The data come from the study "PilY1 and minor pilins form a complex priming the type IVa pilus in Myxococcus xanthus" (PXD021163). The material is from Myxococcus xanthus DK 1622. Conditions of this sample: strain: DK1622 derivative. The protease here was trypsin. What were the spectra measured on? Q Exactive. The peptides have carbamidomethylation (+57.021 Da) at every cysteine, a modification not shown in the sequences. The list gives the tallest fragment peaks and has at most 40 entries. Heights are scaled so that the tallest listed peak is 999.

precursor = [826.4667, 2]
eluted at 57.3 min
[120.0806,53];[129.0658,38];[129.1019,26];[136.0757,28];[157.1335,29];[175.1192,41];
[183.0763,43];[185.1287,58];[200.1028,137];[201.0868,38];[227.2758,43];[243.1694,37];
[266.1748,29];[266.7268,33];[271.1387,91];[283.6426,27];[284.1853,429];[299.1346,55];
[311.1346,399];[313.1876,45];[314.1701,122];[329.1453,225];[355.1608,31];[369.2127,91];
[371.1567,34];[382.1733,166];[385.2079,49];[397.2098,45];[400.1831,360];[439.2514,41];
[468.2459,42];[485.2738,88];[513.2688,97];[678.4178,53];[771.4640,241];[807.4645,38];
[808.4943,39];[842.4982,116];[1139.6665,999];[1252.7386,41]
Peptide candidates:
- EAQALPSLAPLVESVK (prob. 0.90)
Mods: none
Molecular formula: C74H126N18O24
Error: -0.2 ppm
Cleavages seen: 6 of 15
Organism: Myxococcus xanthus
Order not fixed by the main ion series: E1-A2, P6-L8, P10-K16
Assignments:
771.4640 y7
842.4982 y8
1139.6665 y11
201.0868 b2
329.1453 b3
400.1831 b4
513.2688 b5
129.1019 y1-H2O
183.0763 b2-H2O
311.1346 b3-H2O
382.1733 b4-H2O
485.2738 a5
157.1335 internal AL-CO
185.1287 internal AL
200.1028 internal AQ
271.1387 internal AQA
313.1876 internal QAL
369.2127 internal ALPS
439.2514 internal PLVE